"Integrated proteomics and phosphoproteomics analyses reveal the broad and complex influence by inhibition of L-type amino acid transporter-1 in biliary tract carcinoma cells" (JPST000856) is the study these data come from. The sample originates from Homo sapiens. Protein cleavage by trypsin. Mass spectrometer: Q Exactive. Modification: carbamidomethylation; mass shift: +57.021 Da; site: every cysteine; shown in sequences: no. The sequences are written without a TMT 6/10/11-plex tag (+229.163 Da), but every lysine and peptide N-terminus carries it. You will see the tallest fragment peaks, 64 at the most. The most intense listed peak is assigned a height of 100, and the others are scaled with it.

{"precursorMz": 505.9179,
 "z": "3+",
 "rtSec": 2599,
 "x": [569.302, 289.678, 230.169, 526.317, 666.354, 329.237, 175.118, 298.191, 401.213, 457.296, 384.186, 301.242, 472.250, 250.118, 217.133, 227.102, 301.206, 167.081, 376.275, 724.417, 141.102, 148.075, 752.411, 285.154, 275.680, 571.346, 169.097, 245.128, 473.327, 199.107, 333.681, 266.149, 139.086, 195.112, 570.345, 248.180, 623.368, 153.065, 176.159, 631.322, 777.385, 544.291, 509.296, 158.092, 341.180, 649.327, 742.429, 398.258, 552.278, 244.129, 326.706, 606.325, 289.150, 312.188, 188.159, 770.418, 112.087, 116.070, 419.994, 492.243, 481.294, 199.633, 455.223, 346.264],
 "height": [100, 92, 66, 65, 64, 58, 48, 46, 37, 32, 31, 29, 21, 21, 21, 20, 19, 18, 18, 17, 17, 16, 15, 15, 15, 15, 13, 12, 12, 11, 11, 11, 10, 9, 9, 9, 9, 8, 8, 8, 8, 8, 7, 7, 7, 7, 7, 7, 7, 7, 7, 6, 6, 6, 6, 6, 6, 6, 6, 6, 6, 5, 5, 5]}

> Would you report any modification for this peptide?
Yes: phosphorylation on S3.

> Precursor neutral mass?
That works out to 1514.732 Da: (m/z − 1.00728) × 3.

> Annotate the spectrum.
175.118 y1, 401.213 y3, 472.250 y4, 569.302 y5, 285.154 y5²⁺, 666.354 y6, 333.681 y6²⁺, 329.237 b1, 457.296 b2, 158.092 y1-NH3, 384.186 y3-NH3, 455.223 y4-NH3, 552.278 y5-NH3, 649.327 y6-NH3, 777.385 y7-H2O, 526.317 b3-H3PO4, 623.368 b4-H3PO4, 752.411 b5-H3PO4, 301.242 a1, 141.102 internal PA-CO, 169.097 internal PA, 195.112 internal PP, 199.107 internal PE-CO, 227.102 internal PE, 266.149 internal PPA, 492.243 internal PEPPA, 112.087 imm. R-NH3, 230.169 tag ion

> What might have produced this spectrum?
{"VQS(+79.97)PEPPAPER": "secure"}